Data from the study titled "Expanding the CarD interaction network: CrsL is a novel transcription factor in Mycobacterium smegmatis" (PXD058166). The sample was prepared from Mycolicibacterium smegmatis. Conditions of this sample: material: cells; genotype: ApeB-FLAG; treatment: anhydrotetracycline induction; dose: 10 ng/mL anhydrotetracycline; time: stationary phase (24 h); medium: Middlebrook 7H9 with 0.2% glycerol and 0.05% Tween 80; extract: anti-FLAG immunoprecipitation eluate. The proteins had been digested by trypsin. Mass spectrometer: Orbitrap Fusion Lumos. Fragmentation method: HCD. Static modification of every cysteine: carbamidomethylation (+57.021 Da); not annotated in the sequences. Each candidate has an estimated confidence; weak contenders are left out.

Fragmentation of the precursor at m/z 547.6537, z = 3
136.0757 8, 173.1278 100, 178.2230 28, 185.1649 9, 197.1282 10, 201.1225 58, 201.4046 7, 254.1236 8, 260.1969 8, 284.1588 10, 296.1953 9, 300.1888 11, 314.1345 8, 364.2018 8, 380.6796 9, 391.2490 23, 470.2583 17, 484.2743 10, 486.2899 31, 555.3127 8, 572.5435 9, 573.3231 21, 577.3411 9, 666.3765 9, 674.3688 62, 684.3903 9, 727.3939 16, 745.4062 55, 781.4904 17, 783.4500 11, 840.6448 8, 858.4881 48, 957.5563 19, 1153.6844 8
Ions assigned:
260.1969,y2 +LK
486.2899,y4 +PE
573.3231,y5 +S
674.3688,y6 +T
745.4062,y7 +A
858.4881,y8 +L
957.5563,y9 +V
1153.6844,y11 +PV
577.3411,y11++
201.1225,b2 +SL
300.1888,b3 +V
684.3903,b7
783.4500,b8 +V
555.3127,y5-H2O
727.3939,y7-H2O
364.2018,y7-H2O++
470.2583,b5-H2O
666.3765,b7-H2O
173.1278,a2
197.1282,PV internal
284.1588,SPV internal
296.1953,PVV internal
314.1345,SPE internal
Putative peptide: SLVTSPVVLATSPELK [99%]
Mods: none; Precursor error: -0.2 ppm; Bonds covered: 10 of 15; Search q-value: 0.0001; Source protein: von Willebrand factor, type A (MSMEI_3556, I7GBT4); Organism: Mycolicibacterium smegmatis; Neutral mass: 1639.939 Da